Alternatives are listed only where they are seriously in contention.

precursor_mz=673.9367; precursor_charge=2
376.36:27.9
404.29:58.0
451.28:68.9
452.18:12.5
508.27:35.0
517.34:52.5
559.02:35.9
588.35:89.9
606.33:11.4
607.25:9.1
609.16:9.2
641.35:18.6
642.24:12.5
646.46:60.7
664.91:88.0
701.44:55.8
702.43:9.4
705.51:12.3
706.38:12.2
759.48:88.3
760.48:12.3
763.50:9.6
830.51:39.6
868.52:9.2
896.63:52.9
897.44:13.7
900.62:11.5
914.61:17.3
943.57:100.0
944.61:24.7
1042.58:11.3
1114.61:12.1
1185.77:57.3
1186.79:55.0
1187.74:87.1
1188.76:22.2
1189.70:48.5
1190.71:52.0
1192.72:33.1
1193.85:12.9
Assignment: (tmtpro)-VIANPPK(tmtpro)
Match confidence: 95%
Mods: a TMTpro tag on the N-terminus and a TMTpro tag on K7 | Formula: C50[13C]14H109N11[15N]4O15 | Calculated mass: 1345.8579 Da | Intensity explained: 51% | Protein match: Adiponectin receptor protein 1 (ADIPOR1, Q96A54) | Species: Homo sapiens | Measured neutral mass: 1345.859 Da | Order not shown by the fragments: N4-P6
Ion assignments:
376.36:27.9 (a1)
404.29:58.0 (b1)
451.28:68.9 (y1)
452.18:12.5 (y1 M+1)
508.27:35.0 (?)
517.34:52.5 (b2)
559.02:35.9 (?)
588.35:89.9 (b3)
606.33:11.4 (?)
607.25:9.1 (?)
609.16:9.2 (?)
641.35:18.6 (?)
642.24:12.5 (?)
646.46:60.7 (?)
664.91:88.0 (p-H2O++)
701.44:55.8 (?)
702.43:9.4 (?)
705.51:12.3 (?)
706.38:12.2 (?)
759.48:88.3 (y4)
760.48:12.3 (y4 M+1)
763.50:9.6 (?)
830.51:39.6 (y5)
868.52:9.2 (a6)
896.63:52.9 (b6)
897.44:13.7 (b6 M+1)
900.62:11.5 (?)
914.61:17.3 (?)
943.57:100.0 (y6)
944.61:24.7 (y6 M+1)
1042.58:11.3 (?)
1114.61:12.1 (?)
1185.77:57.3 (?)
1186.79:55.0 (?)
1187.74:87.1 (?)
1188.76:22.2 (?)
1189.70:48.5 (?)
1190.71:52.0 (?)
1192.72:33.1 (?)
1193.85:12.9 (?)

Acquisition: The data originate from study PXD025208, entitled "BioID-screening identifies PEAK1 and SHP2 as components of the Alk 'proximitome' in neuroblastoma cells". organism=Homo sapiens. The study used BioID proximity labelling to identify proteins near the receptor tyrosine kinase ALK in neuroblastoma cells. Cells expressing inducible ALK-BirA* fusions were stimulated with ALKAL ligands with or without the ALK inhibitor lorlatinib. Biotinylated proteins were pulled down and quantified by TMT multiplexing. Sample conditions: strain: neuroblastoma cell line expressing inducible ALK-BirA*; material: cells; extract: streptavidin pull-down of biotinylated proteins. Cleaved with trypsin. Mass spectrometer Orbitrap Fusion Lumos, fragmentation CID. Expect fragment mass errors of up to 0.5 m/z.